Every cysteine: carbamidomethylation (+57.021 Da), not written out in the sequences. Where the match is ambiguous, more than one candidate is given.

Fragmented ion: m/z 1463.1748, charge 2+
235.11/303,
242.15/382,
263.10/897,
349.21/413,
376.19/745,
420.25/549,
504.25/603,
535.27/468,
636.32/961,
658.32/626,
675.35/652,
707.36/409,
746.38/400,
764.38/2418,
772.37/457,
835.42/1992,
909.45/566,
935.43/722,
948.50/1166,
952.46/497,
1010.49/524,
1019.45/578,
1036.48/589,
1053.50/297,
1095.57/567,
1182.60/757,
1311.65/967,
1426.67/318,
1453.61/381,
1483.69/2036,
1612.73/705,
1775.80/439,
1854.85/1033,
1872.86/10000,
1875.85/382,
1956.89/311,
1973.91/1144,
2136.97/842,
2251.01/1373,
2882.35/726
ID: DFIQK(carb)NYTPYEGDESFLAGATDATTK (prob. 90%)
Precursor mass error: -0.1 ppm
Backbone bonds with an ion: 22 of 25
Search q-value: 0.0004
Fragment ions: y3 +TTK at 349.21 | y4 +A at 420.25 | y5 +D at 535.27 | y6 +T at 636.32 | y7 +A at 707.36 | y8 +G at 764.38 | y9 +A at 835.42 | y10 +L at 948.50 | y11 +F at 1095.57 | y12 +S at 1182.60 | y13 +E at 1311.65 | y14 +D at 1426.67 | y15 +G at 1483.69 | y16 +E at 1612.73 | y17 +Y at 1775.80 | y18 +P at 1872.86 | y19 +T at 1973.91 | y20 +Y at 2136.97 | y21 +N at 2251.01 | b2 +DF at 263.10 | b3 +I at 376.19 | b4 +Q at 504.25 | b5 +K(carb) at 675.35 | b7 +NY at 952.46 | b8 +T at 1053.50 | y18-H2O at 1854.85 | y19-NH3 at 1956.89 | b5-NH3 at 658.32 | b6-NH3 at 772.37 | b7-NH3 at 935.43 | b8-NH3 at 1036.48 | a2 at 235.11 | internal IQ at 242.15

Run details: The biological material was derived from Enterobacter cloacae. The sample: strain: ATCC 23355; material: cell lysate; extract: streptavidin enrichment of click-labelled proteins. The peptides result from digestion with trypsin. Tandem mass spectra were obtained on Q Exactive Plus. Multiply charged fragments may be listed at their singly charged m/z, since the data were charge-deconvoluted.